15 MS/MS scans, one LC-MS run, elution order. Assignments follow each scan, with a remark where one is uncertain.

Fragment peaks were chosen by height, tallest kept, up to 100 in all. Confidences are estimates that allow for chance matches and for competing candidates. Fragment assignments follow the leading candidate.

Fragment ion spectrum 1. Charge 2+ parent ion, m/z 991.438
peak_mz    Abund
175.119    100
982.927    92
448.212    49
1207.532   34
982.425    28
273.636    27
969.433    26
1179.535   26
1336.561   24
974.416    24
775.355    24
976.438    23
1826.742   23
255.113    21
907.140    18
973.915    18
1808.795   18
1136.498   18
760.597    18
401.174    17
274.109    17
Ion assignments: 175.119: y1, 255.113: b2-17, 401.174: b3, 448.212: y4, 775.355: y7, 982.425: precursor-18^2, 982.927: precursor-17^2, 1136.498: b12, 1207.532: b13
Ranked matches:
  RDEGTSASASSSAPTESADR - probable
Elemental formula: C75H124N26O37 | Calculated mass: 1980.8621 Da

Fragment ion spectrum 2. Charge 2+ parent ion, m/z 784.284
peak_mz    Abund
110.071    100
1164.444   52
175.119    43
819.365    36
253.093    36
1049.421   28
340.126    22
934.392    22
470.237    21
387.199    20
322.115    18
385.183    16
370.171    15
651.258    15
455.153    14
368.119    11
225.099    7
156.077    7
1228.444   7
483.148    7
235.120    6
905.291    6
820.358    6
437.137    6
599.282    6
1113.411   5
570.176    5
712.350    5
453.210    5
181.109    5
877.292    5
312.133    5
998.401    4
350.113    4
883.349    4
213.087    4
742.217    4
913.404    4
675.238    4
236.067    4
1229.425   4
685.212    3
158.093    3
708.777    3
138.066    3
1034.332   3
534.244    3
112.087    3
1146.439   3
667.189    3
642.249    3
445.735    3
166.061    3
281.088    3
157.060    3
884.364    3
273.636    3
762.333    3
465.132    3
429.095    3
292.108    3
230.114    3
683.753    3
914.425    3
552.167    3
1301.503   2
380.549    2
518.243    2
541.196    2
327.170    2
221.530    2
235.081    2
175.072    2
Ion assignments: 110.071: imm H, 112.087: imm R-17, 158.093: y1-17, 175.072: a2, 175.119: y1, 213.087: int. PD, 225.099: int. DH-28, 253.093: int. DH, 312.133: a3, 322.115: b3-18, 340.126: b3, 368.119: int. DHD, 370.171: y3-17, 387.199: y3, 437.137: b4-18, 455.153: b4, 470.237: y4-64, 483.148: int. DHDD, 534.244: y4, 552.167: b5-18, 570.176: b5, 599.282: y5-64, 667.189: b6-18, 685.212: b6, 742.217: b7, 819.365: y7-64, 877.292: a8, 883.349: y7, 905.291: b8, 934.392: y8-64, 998.401: y8, 1034.332: b9, 1049.421: y9-64, 1113.411: y9, 1164.444: y10-64, 1228.444: y10, 1301.503: y11-64
Ranked matches:
  SDHDDDGYEM[Oxidation]PDR - confident
Elemental formula: C61H86N18O29S | Calculated mass: 1566.5529 Da

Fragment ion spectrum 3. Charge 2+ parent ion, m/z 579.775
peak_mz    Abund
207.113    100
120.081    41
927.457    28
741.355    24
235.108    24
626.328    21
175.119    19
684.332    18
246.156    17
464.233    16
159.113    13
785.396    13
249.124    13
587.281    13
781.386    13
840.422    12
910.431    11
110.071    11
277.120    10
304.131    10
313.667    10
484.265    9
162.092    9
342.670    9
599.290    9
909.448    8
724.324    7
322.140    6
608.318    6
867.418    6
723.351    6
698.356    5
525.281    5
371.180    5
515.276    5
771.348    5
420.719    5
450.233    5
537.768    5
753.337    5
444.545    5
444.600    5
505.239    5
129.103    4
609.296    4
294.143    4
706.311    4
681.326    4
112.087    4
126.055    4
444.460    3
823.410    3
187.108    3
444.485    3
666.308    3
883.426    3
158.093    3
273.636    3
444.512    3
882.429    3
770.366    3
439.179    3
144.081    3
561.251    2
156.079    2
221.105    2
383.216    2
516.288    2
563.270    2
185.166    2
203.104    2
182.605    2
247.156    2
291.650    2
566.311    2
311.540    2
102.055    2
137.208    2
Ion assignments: 102.055: imm E, 112.087: imm R-17, 120.081: imm F, 158.093: y1-17, 175.119: y1, 246.156: y2, 249.124: a2, 277.120: b2, 294.143: y5^2, 342.670: y6^2, 587.281: y5, 684.332: y6, 781.386: y7, 882.429: y8, 883.426: y8+i
Ranked matches:
  FETPPPEDAR - probable
Elemental formula: C51H75N13O18 | Calculated mass: 1157.5353 Da

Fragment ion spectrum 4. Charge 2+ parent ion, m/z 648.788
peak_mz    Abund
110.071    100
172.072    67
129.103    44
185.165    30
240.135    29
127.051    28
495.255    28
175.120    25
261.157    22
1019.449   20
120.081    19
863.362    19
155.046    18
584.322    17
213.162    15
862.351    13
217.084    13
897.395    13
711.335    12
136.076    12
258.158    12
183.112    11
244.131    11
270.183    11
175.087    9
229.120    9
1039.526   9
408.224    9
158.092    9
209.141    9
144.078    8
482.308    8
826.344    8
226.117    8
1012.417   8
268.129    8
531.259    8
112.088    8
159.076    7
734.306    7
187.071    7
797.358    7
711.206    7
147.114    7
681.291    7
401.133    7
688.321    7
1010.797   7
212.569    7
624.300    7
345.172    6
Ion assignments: 120.081: imm F, 129.103: y1-18, 144.078: a2, 147.114: y1, 155.046: b2-17, 172.072: b2, 244.131: y2-17, 261.157: y2, 268.129: b3-17, 408.224: y3, 495.255: y4, 624.300: y5, 711.335: y6, 826.344: y7, 897.395: y8, 1012.417: y9
Ranked matches:
  GNLDADSESFNK - confident
Elemental formula: C53H81N15O23 | Calculated mass: 1295.5630 Da

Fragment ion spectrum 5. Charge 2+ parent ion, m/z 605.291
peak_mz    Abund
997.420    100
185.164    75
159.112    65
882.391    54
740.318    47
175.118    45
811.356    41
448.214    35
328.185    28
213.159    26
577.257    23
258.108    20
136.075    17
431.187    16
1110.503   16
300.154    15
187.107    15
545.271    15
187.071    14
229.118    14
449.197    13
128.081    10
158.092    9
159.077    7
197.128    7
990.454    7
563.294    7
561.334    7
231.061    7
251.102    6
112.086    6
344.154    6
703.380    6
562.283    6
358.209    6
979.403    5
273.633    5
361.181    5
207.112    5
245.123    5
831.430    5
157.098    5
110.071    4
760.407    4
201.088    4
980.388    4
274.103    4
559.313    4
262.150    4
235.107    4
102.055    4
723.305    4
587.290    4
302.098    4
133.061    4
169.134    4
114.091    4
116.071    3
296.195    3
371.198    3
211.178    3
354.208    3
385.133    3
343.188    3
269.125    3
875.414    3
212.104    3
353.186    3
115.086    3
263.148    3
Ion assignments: 102.055: imm E, 112.086: imm R-17, 136.075: imm Y, 158.092: y1-17, 159.077: int. DA-28, 175.118: y1, 185.164: a2, 187.071: int. DA, 207.112: int. AY-28, 213.159: b2, 229.118: int. LD, 235.107: int. AY, 258.108: int. DAA, 274.103: int. ESG, 300.154: int. LDA, 328.185: b3, 344.154: y3-17, 361.181: y3, 431.187: y4-17, 448.214: y4, 577.257: y5, 740.318: y6, 811.356: y7, 882.391: y8, 979.403: y9-18, 980.388: y9-17, 997.420: y9, 1110.503: y10
Ranked matches:
  VLDAAYESGER - confident
Elemental formula: C51H80N14O20 | Calculated mass: 1208.5673 Da

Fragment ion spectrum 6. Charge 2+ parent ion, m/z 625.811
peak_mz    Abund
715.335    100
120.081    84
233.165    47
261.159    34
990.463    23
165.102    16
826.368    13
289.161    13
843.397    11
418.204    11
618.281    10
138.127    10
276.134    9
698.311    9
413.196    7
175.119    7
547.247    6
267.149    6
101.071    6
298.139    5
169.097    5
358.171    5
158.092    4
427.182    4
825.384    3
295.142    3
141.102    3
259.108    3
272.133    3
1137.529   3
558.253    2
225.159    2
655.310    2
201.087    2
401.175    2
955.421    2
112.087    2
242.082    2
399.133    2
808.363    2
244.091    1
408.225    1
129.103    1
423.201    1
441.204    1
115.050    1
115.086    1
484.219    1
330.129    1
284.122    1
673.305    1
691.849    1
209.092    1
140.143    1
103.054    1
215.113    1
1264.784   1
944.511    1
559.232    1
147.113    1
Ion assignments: 101.071: imm Q, 112.087: imm R-17, 115.050: int. GG, 120.081: imm F, 141.102: int. PA-28, 158.092: y1-17, 169.097: int. PA, 175.119: y1, 201.087: int. AE, 215.113: y2-17, 233.165: a2, 244.091: int. EGG, 261.159: b2, 267.149: int. FF-28, 272.133: y3-17, 276.134: int. FQ, 289.161: y3, 295.142: int. FF, 298.139: int. PAE, 330.129: int. AEE, 358.171: y7^2, 401.175: y4-17, 408.225: b3, 413.196: y8-18^2, 418.204: y4, 423.201: int. FFQ, 427.182: int. PAEE, 547.247: y5, 618.281: y6, 698.311: y7-17, 715.335: y7, 825.384: y8-18, 826.368: y8-17, 843.397: y8, 990.463: y9, 1137.529: y10
Ranked matches:
  LFFQPAEEGGR - confident
Elemental formula: C57H83N15O17 | Calculated mass: 1249.6091 Da

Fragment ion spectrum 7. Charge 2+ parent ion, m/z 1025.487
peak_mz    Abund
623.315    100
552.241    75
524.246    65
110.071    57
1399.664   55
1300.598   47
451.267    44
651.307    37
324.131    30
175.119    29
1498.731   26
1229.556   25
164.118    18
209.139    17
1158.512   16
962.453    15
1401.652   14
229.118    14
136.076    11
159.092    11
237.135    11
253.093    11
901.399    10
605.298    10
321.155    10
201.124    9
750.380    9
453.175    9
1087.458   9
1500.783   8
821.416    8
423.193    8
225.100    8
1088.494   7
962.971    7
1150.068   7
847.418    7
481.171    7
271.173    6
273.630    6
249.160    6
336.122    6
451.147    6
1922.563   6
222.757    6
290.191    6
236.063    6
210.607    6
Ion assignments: 110.071: imm H, 136.076: imm Y, 159.092: imm W, 175.119: y1, 201.124: a2, 209.139: int. HV-28, 225.100: int. DH-28, 229.118: b2, 237.135: int. HV, 253.093: int. DH, 271.173: y2-17, 324.131: int. ADH, 451.147: int. YDGD, 451.267: y3, 453.175: int. EADH, 524.246: a5, 552.241: b5, 605.298: y5-18, 623.315: y5, 651.307: b6, 750.380: b7, 821.416: b8, 901.399: y7, 1158.512: y9, 1229.556: y10, 1300.598: y11, 1399.664: y12, 1498.731: y13
Ranked matches:
  VEADHVVAAAWYDGDYLR - confident
Elemental formula: C93H132N24O29 | Calculated mass: 2048.9592 Da

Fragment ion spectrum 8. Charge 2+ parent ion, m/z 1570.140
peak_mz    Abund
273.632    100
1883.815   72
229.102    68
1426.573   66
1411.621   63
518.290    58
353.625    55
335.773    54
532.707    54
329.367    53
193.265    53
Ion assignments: 518.290: y4, 1426.573: y12, 1883.815: y16
Ranked matches:
  ASEPMSFDDFEETQVEDDYDDGVEEIK - possible

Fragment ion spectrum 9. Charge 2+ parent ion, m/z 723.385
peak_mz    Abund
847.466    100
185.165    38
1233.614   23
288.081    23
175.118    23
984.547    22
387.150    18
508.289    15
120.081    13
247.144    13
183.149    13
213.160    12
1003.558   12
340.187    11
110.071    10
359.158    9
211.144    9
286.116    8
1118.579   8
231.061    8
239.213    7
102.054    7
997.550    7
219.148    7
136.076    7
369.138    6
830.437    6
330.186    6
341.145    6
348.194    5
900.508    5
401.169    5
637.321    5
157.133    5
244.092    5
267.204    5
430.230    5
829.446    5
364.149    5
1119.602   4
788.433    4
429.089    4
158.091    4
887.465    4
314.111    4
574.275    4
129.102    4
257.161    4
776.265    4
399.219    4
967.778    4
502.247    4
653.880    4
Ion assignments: 102.054: imm E, 120.081: imm F, 158.091: y1-17, 175.118: y1, 183.149: int. PI-28, 185.165: a2, 211.144: int. PI, 213.160: b2, 219.148: int. FV-28, 231.061: int. DD, 247.144: int. FV, 257.161: y2-17, 288.081: int. DDG, 340.187: int. PIE, 364.149: int. ESF, 387.150: int. VDDG, 508.289: y4, 637.321: y5, 829.446: y7-18, 830.437: y7-17, 847.466: y7, 1003.558: y9, 1118.579: y10, 1233.614: y11
Ranked matches:
  LVDDGVPIESFVR - confident
Elemental formula: C65H104N16O21 | Calculated mass: 1444.7562 Da

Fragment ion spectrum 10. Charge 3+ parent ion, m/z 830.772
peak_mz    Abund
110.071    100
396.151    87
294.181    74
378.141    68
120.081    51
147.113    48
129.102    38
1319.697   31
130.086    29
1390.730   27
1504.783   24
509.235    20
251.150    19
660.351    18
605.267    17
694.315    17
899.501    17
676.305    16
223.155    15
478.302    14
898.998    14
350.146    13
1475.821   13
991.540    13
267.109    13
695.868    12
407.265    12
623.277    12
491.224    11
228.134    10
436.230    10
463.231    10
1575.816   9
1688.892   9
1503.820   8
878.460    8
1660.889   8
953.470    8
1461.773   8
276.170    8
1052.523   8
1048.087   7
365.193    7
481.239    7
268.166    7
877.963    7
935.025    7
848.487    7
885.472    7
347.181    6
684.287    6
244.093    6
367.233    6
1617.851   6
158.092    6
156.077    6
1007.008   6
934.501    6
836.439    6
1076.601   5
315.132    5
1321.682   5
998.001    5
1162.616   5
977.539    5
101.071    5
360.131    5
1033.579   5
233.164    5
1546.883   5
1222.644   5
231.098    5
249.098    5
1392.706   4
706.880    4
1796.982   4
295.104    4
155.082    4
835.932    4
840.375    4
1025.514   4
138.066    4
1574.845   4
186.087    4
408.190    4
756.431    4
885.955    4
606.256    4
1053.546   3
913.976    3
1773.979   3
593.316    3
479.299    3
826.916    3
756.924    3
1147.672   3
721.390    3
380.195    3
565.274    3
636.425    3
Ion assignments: 101.071: imm Q, 110.071: imm H, 120.081: imm F, 129.102: y1-18, 130.086: y1-17, 147.113: y1, 155.082: int. PG, 158.092: int. NA-28, 186.087: int. NA, 223.155: int. HL-28, 228.134: int. LN, 231.098: a2, 244.093: int. QD, 249.098: int. EH-18, 251.150: int. HL, 267.109: int. EH, 268.166: int. PGL, 276.170: y2-18, 294.181: y2, 315.132: int. QDA, 365.193: int. HLN, 367.233: int. PGLV, 378.141: b3-18, 380.195: int. EHL, 396.151: b3, 407.265: y3, 436.230: int. HLNA, 478.302: y4, 481.239: b9^2, 491.224: b4-18, 509.235: b4, 605.267: b5-18, 606.256: b5-17, 623.277: b5, 676.305: b6-18, 684.287: int. PDEVQD, 694.315: b6, 706.880: y12-18^2, 721.390: y6, 826.916: b15-18^2, 835.932: b15^2, 836.439: b15^2+i, 885.472: b16^2, 898.998: y16^2, 899.501: y16^2+i, 991.540: y18^2, 998.001: b18-18^2, 1007.008: b18^2, 1048.087: y19^2, 1796.982: y16
Ranked matches:
  EEHLNAPGLVIRPDEVQDALFK - confident
Elemental formula: C111H176N30O35 | Calculated mass: 2489.2914 Da

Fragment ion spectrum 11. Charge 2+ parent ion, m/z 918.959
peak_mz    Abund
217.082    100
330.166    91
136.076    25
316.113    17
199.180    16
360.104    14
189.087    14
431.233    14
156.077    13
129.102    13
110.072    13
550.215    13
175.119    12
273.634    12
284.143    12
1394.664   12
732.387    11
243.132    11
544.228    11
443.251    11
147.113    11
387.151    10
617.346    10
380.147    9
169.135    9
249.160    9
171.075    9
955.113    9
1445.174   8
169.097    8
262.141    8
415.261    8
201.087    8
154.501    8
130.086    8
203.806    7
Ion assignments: 129.102: y1-18, 130.086: y1-17, 136.076: imm Y, 147.113: y1, 189.087: a2, 201.087: int. AE, 217.082: b2, 243.132: int. EL, 316.113: int. AED, 330.166: b3, 360.104: int. DDE, 387.151: int. AEDA, 443.251: b4, 617.346: y5, 732.387: y6, 1394.664: y12
Ranked matches:
  TDLIYAEDAIDDELIK - probable
Elemental formula: C81H129N17O31 | Calculated mass: 1835.9040 Da

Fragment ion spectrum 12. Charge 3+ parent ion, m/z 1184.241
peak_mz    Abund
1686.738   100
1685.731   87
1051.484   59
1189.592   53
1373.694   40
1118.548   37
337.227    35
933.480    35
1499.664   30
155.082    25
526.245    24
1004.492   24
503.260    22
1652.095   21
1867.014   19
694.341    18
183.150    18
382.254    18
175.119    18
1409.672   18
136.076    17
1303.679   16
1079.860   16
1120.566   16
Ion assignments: 136.076: imm Y, 155.082: int. PG, 175.119: y1, 503.260: y4, 526.245: b9^2, 933.480: y8, 1004.492: y9, 1051.484: b9, 1118.548: y10, 1189.592: y11, 1373.694: y13, 1499.664: b13, 1685.731: b15, 1686.738: b15+i
Ranked matches:
  RHAEAELEDYLGDADPGPIQALANATTLDEAQR - probable
Elemental formula: C150H236N44O56 | Calculated mass: 3549.6972 Da

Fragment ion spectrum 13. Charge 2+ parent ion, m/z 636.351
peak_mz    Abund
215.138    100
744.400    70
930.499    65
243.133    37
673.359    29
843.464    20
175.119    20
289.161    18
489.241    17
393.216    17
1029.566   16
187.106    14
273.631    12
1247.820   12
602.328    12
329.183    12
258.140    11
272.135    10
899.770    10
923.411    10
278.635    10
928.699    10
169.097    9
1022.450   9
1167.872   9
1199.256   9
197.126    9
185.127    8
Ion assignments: 169.097: int. VS-18, 175.119: y1, 185.127: int. AL, 187.106: int. VS, 215.138: a2, 243.133: b2, 272.135: y2-17, 289.161: y2, 329.183: int. SVAA, 489.241: y4, 602.328: y5, 673.359: y6, 744.400: y7, 843.464: y8, 930.499: y9, 1029.566: y10
Ranked matches:
  ELVSVAALAENR - confident
Elemental formula: C54H94N16O19 | Calculated mass: 1270.6881 Da

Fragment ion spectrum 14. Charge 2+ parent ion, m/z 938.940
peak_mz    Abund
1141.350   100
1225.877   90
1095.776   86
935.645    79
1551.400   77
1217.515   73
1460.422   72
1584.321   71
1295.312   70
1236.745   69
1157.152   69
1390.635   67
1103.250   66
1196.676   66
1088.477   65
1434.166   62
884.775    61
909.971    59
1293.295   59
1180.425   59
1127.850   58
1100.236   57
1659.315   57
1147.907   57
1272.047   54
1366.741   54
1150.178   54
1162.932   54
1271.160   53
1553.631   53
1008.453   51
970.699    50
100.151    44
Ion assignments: nothing assigned
Ranked matches: unidentified

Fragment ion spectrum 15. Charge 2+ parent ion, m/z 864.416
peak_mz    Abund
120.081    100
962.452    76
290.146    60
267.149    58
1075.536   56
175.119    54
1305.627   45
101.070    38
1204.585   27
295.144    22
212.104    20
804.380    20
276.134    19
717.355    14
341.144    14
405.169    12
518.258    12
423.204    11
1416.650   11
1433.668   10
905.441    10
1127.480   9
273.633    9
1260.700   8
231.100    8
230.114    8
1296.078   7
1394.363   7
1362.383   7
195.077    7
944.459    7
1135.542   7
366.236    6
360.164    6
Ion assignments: 101.070: imm Q, 120.081: imm F, 175.119: y1, 212.104: int. QT-18, 230.114: int. QT, 267.149: a2, 276.134: int. FQ, 290.146: y2, 295.144: b2, 405.169: y3, 423.204: b3, 518.258: y4, 717.355: y6, 804.380: y7, 905.441: y8, 944.459: y9-18, 962.452: y9, 1075.536: y10, 1204.585: y11, 1305.627: y12, 1416.650: y13-17, 1433.668: y13
Ranked matches:
  FFQTELGTSAQIDDR - confident
Elemental formula: C75H114N20O27 | Calculated mass: 1726.8162 Da

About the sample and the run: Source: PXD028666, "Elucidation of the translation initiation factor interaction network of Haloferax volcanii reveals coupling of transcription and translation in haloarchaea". The analysed material came from Haloferax volcanii. Sample details: material: cytoplasmic extract, nickel affinity eluate; extract: His6-tag co-affinity isolation, tryptic digest. enzyme=trypsin. Fragment spectra were generated by HCD and measured on LTQ Orbitrap Velos.